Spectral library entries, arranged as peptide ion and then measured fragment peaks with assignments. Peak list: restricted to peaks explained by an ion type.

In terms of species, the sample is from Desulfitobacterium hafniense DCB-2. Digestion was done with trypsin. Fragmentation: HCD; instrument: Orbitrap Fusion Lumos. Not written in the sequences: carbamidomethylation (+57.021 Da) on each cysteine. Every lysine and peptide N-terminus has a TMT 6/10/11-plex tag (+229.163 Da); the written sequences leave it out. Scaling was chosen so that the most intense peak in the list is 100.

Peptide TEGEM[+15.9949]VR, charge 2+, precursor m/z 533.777
158.093, 4 [y_1-NH3]
175.120, 11 [y_1]
230.172, 5 [cleaved tag]
257.162, 3 [y_2-NH3]
274.189, 3 [y_2]
303.225, 1 [a_1]
331.220, 2 [b_1]
357.227, 5 [y_3-CH4SO]
432.269, 2 [a_2]
460.264, 4 [b_2]
501.778, 100 [parent-CH4SO^2]
517.286, 4 [b_3]
524.772, 1 [parent-H2O^2]
543.292, 5 [y_5-CH4SO]
618.334, 9 [a_4]
646.329, 19 [b_4]
672.336, 3 [y_6-CH4SO]
729.367, 12 [b_5-CH4SO]
793.365, 3 [b_5]
828.436, 2 [b_6-CH4SO]
Posterior probability: 0.99